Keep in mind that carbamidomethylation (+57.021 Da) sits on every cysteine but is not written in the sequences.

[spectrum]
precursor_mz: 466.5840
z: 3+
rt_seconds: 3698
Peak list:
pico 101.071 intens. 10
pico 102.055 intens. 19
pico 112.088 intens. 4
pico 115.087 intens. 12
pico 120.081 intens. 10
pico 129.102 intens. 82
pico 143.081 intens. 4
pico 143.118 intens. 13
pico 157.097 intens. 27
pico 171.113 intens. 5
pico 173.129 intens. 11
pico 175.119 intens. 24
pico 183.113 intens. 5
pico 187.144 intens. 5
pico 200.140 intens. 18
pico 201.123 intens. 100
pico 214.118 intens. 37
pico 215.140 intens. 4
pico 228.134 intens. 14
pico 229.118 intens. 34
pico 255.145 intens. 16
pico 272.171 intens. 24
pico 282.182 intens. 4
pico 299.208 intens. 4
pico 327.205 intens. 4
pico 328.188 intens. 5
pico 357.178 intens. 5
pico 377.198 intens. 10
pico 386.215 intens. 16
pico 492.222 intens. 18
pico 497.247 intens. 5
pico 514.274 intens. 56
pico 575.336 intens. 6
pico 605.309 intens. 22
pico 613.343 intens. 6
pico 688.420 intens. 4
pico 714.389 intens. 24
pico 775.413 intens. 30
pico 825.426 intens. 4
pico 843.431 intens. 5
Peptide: DLVNLETVQNPR [0.99]
Calculated mass: 1396.7310 Da; Backbone bonds with an ion: 9 of 11; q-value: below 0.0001; Neutral mass: 1396.730 Da
Fragment annotation:
mz,ion
175.119,y1
272.171,y2
386.215,y3
514.274,y4
613.343,y5
714.389,y6
843.431,y7
229.118,b2
328.188,b3
255.145,y2-17
497.247,y4-17
825.426,y7-18
201.123,a2
200.140,internal NL-28
228.134,internal NL
357.178,internal NLE
101.071,immonium Q
102.055,immonium E
112.088,immonium R-17
Likely also present: GVGLLDMAR [z=2] - b2 157.097, b3 214.118, b4 327.205, y3 377.198, y4 492.222, y5 605.309, y7 775.413

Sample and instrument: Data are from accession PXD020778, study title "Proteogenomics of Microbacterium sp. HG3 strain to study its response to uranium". The sample derives from Microbacterium sp. Recorded for this sample: strain: HG3. Proteins were subjected to digestion with trypsin. What were the spectra measured on? Q Exactive HF.